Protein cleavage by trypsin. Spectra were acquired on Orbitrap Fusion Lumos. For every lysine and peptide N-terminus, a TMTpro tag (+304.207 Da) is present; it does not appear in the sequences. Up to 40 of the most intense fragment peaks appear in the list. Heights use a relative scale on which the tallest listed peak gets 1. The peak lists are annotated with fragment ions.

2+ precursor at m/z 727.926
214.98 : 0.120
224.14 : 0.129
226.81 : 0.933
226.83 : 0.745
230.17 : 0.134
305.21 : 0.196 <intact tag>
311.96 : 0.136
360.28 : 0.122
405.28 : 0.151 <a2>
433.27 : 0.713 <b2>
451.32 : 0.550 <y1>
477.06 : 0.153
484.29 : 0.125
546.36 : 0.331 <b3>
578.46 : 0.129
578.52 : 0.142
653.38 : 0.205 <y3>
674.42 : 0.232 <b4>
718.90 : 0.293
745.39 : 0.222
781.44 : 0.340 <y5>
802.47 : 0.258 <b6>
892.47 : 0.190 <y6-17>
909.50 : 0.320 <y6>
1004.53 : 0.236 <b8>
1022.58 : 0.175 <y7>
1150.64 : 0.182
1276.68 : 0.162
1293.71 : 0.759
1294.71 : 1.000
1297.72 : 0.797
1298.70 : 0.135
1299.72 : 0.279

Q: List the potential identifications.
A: GALQAGSDK (very high, 99%)

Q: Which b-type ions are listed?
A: b2, b3, b4, b6 and b8.